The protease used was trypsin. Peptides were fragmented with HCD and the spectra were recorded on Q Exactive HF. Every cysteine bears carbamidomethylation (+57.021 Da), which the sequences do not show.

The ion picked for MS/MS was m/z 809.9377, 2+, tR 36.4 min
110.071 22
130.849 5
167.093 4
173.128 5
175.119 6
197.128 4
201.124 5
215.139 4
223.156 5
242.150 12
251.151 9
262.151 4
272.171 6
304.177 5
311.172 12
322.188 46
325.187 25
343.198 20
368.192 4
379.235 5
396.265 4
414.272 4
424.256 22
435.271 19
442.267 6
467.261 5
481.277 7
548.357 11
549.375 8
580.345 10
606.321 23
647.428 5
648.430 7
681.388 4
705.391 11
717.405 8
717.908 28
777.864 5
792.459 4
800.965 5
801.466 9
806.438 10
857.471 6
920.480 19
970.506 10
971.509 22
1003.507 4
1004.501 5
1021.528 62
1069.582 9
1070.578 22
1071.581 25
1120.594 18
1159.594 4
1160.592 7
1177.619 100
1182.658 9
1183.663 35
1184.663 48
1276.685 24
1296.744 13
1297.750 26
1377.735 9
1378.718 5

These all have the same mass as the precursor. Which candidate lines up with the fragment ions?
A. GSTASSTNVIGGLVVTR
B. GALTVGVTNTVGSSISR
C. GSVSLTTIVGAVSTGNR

B fits best. Series b and y, matched ions: 1 for A, 15 for B and 1 for C.

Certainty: 0.90
Fragment annotation:
y12+	1177.62
y10+	1021.53
b12+ iso1	1071.58
b4-H2O+	325.19
y13+	1276.69
y6+	606.32
b5-H2O+	424.26
b12+	1070.58
b4+	343.20
y9+	920.48
y11+	1120.59
b3+	242.15
y7+	705.39
y8+	806.44
b7-H2O+	580.35
y14+	1377.74
b6-H2O+	481.28
y12-NH3+	1160.59
b5+	442.27
y1+	175.12
internal TV-CO	173.13
y10-NH3+	1004.50
internal TV	201.12
internal LT-H2O	197.13
internal LT	215.14
y2+	262.15
b8-H2O+	681.39
a5+	414.27
Probably co-isolated: ALHILVNNAAASGLPR (2+), giving y2+ 272.17, b3+ 322.19, b4+ 435.27, b5+ 548.36, b6+ 647.43, y10+ 970.51, y11+ 1069.58, y12+ 1182.66